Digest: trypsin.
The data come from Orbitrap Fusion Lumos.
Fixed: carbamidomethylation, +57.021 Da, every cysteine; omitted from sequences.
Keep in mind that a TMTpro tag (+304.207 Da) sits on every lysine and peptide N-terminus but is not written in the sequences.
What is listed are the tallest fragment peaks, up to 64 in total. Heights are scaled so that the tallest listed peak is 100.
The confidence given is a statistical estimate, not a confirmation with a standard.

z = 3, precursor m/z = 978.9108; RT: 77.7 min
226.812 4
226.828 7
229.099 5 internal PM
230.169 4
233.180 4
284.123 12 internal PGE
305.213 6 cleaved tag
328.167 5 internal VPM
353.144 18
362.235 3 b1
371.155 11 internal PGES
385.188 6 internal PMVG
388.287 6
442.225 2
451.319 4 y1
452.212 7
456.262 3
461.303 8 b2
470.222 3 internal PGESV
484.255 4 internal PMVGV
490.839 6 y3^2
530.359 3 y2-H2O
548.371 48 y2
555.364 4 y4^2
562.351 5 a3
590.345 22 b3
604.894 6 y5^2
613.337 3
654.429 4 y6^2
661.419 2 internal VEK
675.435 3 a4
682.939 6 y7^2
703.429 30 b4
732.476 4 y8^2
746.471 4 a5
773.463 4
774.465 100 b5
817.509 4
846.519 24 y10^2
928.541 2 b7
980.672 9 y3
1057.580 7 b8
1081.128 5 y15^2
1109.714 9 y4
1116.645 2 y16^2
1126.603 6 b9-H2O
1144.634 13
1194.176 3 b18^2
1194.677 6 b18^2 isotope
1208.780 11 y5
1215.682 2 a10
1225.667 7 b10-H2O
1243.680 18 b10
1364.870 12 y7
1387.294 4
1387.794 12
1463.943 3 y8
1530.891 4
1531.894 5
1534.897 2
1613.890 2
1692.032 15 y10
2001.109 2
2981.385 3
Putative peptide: GVELAPGESVPMVGVVEKPK (0.99)
Modified residues: only the fixed ones
Molecular formula: C114[13C]21H227N25[15N]6O37S
Calculated mass: 2933.7082 Da
Precursor neutral mass: 2933.711 Da
Stretches of unproven order: P6-G7, S9-V10, P11-M12